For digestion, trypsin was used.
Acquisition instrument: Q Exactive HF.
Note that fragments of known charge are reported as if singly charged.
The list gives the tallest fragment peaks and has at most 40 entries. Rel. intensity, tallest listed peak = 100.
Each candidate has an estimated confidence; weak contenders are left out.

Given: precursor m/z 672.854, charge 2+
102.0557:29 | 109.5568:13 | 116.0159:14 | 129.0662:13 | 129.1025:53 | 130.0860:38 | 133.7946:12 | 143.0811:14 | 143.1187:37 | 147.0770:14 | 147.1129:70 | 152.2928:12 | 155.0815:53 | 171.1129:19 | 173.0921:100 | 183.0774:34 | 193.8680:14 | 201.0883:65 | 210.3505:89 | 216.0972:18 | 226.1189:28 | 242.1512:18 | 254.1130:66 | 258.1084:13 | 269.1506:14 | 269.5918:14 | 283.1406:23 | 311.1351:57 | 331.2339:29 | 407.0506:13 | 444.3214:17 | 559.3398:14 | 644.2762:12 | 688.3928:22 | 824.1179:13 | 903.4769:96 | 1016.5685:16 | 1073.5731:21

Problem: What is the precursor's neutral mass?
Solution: 1343.693 Da = 2 × (m/z − 1.00728).

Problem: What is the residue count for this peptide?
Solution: 13 residues.

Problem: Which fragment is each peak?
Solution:
147.1129 y1 +K
331.2339 y3 +AI
444.3214 y4 +L
559.3398 y5 +D
688.3928 y6 +E
903.4769 y8 +SQ
1016.5685 y9 +L
1073.5731 y10 +G
201.0883 b2 +EA
129.1025 y1-H2O
130.0860 y1-NH3
183.0774 b2-H2O
254.1130 b3-H2O
311.1351 b4-H2O
102.0557 a1
173.0921 a2
129.0662 int. AG
143.0811 int. AA
143.1187 int. GL-CO
171.1129 int. GL
216.0972 int. SQ
242.1512 int. AGL
258.1084 int. QE

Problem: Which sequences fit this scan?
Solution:
- EAAGLSQEDLAIK: near certain

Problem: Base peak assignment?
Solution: Peak at m/z 173.0921, assigned a2: the first 2 residues (EA), charge 1+, minus CO.

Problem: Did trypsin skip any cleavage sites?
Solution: Missed sites: 0.

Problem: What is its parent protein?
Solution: XRE family transcriptional regulator (E6A55_04170, A0AAE5ZBK9), residues 23 to 35.